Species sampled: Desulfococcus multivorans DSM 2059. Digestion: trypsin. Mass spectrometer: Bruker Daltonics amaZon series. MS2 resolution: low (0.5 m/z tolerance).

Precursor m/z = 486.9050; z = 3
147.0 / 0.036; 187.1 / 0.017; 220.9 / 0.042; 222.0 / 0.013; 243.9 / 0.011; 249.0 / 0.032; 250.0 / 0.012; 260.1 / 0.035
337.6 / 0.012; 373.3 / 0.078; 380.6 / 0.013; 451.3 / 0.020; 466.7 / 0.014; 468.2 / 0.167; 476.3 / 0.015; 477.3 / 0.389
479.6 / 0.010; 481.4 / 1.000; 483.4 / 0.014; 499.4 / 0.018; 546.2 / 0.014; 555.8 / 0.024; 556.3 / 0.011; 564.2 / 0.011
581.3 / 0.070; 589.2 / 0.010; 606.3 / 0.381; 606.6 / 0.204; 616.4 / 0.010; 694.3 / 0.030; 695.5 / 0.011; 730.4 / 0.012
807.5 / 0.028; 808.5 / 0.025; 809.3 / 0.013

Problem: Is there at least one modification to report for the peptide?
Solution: No, none to report.

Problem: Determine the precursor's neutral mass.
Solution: The neutral mass is 1457.693 Da, from (m/z − 1.00728) × 3.

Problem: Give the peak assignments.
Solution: 481.4 is p-H2O^3+, 468.2 is y4-H2O, 147.0 is y1

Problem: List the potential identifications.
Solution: ENEKDLEDIPEK (99%)